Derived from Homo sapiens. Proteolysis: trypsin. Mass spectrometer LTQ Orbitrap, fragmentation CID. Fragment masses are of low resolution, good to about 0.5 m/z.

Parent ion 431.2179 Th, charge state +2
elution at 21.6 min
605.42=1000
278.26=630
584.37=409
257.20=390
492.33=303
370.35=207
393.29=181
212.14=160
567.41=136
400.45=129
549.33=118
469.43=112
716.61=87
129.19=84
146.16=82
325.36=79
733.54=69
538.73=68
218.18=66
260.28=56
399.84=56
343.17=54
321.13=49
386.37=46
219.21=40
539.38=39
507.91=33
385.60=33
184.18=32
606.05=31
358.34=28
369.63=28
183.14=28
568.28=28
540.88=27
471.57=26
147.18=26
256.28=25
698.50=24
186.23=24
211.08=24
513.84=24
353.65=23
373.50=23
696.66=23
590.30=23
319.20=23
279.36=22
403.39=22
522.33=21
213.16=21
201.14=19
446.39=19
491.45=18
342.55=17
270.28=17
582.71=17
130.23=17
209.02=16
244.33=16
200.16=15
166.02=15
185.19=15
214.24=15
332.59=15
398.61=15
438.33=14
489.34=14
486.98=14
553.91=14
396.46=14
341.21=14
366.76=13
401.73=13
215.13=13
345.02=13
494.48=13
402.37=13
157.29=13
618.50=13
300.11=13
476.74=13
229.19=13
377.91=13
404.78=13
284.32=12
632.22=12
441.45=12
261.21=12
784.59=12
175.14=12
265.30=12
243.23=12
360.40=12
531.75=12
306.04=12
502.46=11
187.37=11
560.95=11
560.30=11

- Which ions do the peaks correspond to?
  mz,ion
147.18,y1 +K
278.26,y2 +M
393.29,y3 +D
492.33,y4 +V
605.42,y5 +L
733.54,y6 +Q
129.19,b1 +(cam)-A
257.20,b2 +Q
370.35,b3 +L
469.43,b4 +V
584.37,b5 +D
260.28,y2-H2O
567.41,b5-NH3
698.50,b6-NH3
568.28,b5-NH3 M+1

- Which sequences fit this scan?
  (cam)-AQLVDMK (prob. 90%)

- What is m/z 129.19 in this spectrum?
  m/z 129.19, ion b1, the first residue (A), charge 1+.

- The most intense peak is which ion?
  m/z: 605.42 | Ion: y5 | Description: the last 5 residues (LVDMK), charge 1+

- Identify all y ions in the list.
  y1, y2, y3, y4, y5 and y6.

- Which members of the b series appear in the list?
  b1, b2, b3, b4 and b5.